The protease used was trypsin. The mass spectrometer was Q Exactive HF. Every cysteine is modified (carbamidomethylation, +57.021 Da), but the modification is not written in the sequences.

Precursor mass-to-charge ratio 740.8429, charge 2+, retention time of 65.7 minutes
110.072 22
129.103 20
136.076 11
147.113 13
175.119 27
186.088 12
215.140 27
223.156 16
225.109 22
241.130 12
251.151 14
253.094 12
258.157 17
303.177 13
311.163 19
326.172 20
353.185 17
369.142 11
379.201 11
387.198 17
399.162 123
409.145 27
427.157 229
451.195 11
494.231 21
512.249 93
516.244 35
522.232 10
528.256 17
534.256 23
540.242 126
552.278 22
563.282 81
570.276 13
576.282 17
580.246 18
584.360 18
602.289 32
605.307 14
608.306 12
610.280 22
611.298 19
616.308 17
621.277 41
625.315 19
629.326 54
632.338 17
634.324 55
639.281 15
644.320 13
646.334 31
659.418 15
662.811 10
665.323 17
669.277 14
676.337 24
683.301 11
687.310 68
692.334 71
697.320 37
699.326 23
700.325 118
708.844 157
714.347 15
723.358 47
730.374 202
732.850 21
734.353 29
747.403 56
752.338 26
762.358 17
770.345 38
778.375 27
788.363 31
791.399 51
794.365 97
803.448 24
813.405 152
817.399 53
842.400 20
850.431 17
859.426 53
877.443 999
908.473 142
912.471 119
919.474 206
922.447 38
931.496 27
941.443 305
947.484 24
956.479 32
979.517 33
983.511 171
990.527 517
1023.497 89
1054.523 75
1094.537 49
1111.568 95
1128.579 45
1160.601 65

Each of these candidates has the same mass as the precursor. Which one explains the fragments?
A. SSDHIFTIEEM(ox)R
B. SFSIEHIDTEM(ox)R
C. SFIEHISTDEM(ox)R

Result: A, SSDHIFTIEEM(ox)R. The matched b and y ions number 11 for A, 3 for B and 3 for C.

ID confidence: near certain
Peak annotations:
| m/z | ion |
|---|---|
| 175.12 | y1 |
| 451.20 | y3 |
| 580.25 | y4 |
| 794.37 | y6 |
| 941.44 | y7 |
| 1054.52 | y8 |
| 697.32 | y11^2 |
| 427.16 | b4 |
| 540.24 | b5 |
| 687.31 | b6 |
| 788.36 | b7 |
| 258.16 | y2-64 |
| 387.20 | y3-64 |
| 516.24 | y4-64 |
| 629.33 | y5-64 |
| 730.37 | y6-64 |
| 877.44 | y7-64 |
| 990.53 | y8-64 |
| 665.32 | y11-64^2 |
| 409.15 | b4-18 |
| 522.23 | b5-18 |
| 770.35 | b7-18 |
| 399.16 | a4 |
| 512.25 | a5 |
| 708.84 | p-64^2 |
| 110.07 | imm. H |